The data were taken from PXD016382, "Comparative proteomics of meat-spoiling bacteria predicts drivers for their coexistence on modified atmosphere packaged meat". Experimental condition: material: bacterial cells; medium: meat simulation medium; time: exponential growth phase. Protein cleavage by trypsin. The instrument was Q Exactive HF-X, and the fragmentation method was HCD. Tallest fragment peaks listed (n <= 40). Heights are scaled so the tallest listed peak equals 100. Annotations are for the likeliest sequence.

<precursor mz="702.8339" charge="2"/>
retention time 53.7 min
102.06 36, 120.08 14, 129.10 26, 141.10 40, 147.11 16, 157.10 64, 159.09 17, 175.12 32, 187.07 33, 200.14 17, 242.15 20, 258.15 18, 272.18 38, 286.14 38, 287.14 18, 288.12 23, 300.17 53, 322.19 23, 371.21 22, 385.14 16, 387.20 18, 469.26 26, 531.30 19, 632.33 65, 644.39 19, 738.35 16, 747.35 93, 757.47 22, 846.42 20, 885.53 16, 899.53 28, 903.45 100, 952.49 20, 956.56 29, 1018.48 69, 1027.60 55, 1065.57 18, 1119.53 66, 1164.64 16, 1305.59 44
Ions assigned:
175.12,y1
322.19,y2
469.26,y3
632.33,y4
747.35,y5
846.42,y6
903.45,y7
1018.48,y8
1119.53,y9
1305.59,y11
157.10,b2
286.14,b3
129.10,a2
258.15,a3
187.07,int. GE
288.12,int. GET
102.06,immonium E
120.08,immonium F
Proposed sequence: VGETDGVDYFFR (confident)
Elemental formula: C64H89N15O21 | Calculated mass: 1403.6357 Da | Precursor error: +12.5 ppm | Intensity explained: 60% | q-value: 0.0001 | Protein's organism: Carnobacterium maltaromaticum | Neutral mass: 1403.653 Da | Residues the ladder does not order: none